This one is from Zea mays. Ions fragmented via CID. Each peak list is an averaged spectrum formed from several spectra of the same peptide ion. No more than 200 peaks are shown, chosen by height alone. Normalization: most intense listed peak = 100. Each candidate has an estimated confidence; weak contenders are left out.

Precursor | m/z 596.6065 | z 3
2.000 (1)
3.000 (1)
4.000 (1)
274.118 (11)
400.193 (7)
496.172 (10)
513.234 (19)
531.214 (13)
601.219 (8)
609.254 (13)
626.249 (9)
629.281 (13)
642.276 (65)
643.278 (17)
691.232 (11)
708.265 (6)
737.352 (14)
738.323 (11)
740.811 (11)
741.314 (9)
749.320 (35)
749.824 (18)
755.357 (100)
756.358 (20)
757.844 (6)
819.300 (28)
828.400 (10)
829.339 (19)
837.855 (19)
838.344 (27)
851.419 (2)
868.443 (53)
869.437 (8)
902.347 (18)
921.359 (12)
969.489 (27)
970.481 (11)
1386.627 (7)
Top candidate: LC[Carbamidomethyl]QEC[Carbamidomethyl]QTLIENHDK, near certain
Formula: C72H118N22O27S2
Backbone bonds with an ion: 10 of 13
Peak labels: 513.234: y4 | 642.276: y5 | 755.357: y6 | 868.443: y7 | 969.489: y8 | 629.281: y10++ | 1386.627: y11 | 757.844: y12++ | 837.855: y13++ | 274.118: b2 | 531.214: b4 | 691.232: b5 | 819.300: b6 | 737.352: y6-H2O | 738.323: y6-NH3 | 851.419: y7-NH3 | 749.320: y12-NH3++ | 829.339: y13-NH3++ | 902.347: b7-H2O | 496.172: ENHD internal | 643.278: y5 iso1 | 749.824: y12-NH3++ iso1 | 756.358: y6 iso1 | 838.344: y13++ iso1 | 869.437: y7 iso1 | 970.481: y8 iso1